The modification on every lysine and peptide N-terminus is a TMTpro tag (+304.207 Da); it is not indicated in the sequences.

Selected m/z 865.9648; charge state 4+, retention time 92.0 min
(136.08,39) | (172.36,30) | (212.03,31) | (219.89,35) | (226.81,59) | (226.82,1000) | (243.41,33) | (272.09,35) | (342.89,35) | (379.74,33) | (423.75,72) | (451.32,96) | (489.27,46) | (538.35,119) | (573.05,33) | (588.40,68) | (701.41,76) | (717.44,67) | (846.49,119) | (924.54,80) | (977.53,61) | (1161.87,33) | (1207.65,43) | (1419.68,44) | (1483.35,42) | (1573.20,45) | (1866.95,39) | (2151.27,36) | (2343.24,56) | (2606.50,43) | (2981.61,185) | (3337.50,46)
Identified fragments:
m/z 451.32: y1+ +K
m/z 538.35: y2+ +S
m/z 701.41: y3+ +Y
m/z 489.27: y5++ +EF
m/z 924.54: y10++
m/z 588.40: b3+ +GLI
m/z 717.44: b4+ +E
m/z 846.49: b5+ +E
m/z 977.53: b6+ +M
m/z 136.08: imm(Y)
Rank 1: GLIEEMASAYEDPKEVIEFYSK
Certainty: 90%
Modified residues: only the fixed ones | Calculated monoisotopic mass: 3459.8305 Da | Precursor error: -0.1 ppm | Bonds covered: 9 of 21 | Precursor neutral mass: 3459.830 Da | Stretches of unproven order: G1-I3, A7-D12, P13-I17, E18-F19

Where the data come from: Digested with trypsin. The experiment used Orbitrap Fusion Lumos as its mass spectrometer.